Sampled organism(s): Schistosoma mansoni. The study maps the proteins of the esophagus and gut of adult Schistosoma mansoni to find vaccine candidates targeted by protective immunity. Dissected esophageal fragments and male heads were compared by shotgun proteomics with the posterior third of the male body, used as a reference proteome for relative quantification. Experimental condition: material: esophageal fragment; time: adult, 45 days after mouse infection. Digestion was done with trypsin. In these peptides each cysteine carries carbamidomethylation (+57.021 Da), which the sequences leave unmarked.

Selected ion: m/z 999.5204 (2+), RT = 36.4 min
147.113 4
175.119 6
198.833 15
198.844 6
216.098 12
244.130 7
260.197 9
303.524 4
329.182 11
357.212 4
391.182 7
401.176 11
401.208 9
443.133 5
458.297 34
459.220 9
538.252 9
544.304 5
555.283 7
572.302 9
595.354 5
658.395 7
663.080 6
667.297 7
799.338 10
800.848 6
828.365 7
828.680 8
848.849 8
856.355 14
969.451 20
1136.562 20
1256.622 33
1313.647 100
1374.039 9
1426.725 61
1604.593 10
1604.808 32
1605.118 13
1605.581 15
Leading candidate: DKSQIIGPNGETYHPTLK, secure, 99%
Mods: none | Formula: C88H140N24O29 | Calculated mass: 1997.0218 Da | Error: +2.2 ppm
Fragment ions: y1 147.113; int. SQ 216.098; b2 244.130; y2 260.197; int. SQI 329.182; y4 458.297; b4 459.220; b5-NH3 555.283; b5 572.302; y5 595.354; y11 1256.622; y12 1313.647; y13 1426.725